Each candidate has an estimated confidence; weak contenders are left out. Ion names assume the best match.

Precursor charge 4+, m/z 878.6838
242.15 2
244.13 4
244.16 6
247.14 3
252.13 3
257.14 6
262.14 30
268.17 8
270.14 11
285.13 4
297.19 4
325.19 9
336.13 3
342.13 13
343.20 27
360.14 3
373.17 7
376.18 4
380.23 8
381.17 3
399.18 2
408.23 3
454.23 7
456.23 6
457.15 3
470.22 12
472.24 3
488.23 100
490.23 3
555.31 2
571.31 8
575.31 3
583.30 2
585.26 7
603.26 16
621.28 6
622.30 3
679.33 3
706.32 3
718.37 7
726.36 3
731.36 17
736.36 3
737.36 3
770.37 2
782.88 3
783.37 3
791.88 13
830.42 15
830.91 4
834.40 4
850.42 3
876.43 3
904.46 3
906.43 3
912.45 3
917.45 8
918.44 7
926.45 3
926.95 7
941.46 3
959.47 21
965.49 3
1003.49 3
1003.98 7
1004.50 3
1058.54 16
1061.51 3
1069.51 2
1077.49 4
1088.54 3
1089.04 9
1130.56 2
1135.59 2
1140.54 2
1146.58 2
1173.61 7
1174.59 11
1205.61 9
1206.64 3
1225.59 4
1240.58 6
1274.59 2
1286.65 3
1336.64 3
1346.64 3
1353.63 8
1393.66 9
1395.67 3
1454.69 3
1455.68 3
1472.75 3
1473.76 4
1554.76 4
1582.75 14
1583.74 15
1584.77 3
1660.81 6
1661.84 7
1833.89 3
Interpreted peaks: 242.15 -> int(QL), 244.13 -> y2-H2O, 247.14 -> int(FV), 252.13 -> int(PAT-H2O), 262.14 -> y2, 268.17 -> int(PGL), 270.14 -> int(PAT), 325.19 -> b3-H2O, 336.13 -> int(GMF), 342.13 -> int(DPE), 343.20 -> b3, 373.17 -> y3-H2O, 376.18 -> int(FVE), 456.23 -> int(PGLGM), 457.15 -> int(DPED), 470.22 -> y4-H2O, 488.23 -> y4, 585.26 -> y5-H2O, 603.26 -> y5, 621.28 -> b5, 731.36 -> y6, 782.88 -> b12-H2O++, 783.37 -> b12-NH3++, 791.88 -> b12++, 830.42 -> y7, 830.91 -> y15++, 917.45 -> b15-H2O++, 926.45 -> b15++, 941.46 -> y8-H2O, 959.47 -> y8, 965.49 -> y18++, 1003.49 -> b17++, 1058.54 -> y9, 1088.54 -> b19++, 1205.61 -> y10, 1274.59 -> b10-NH3, 1336.64 -> y11, 1393.66 -> y12, 1454.69 -> b11, 1582.75 -> b12, 1660.81 -> y15, 1833.89 -> b15-H2O
What it could be: {"TQLYDKQREEYQPATPGLGMFVEVKDPEDK": "99%"}
Formula: C155H239N39O52S | Calculated monoisotopic mass: 3510.6977 Da | Error: +2.4 ppm | Intensity explained: 64% | Source protein: Transmembrane emp24 domain-containing protein 9 (TMED9, Q9BVK6) | Protein positions: 66-95 | Taxon: Homo sapiens | Precursor neutral mass: 3510.706 Da | Stretches of unproven order: T1-L3, Y4-D5, K6-Y11, P13-T15, P16-G17, P27-E28, D29-K30

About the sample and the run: The analysed material came from Homo sapiens. Sample conditions: material: colon mucosa biopsy; clinical group: rheumatoid arthritis, gastrointestinal healthy; method: label-free LC-MS/MS, Q Exactive Plus, positive DDA. The sample was digested using trypsin. The technique used to fragment the peptides was HCD.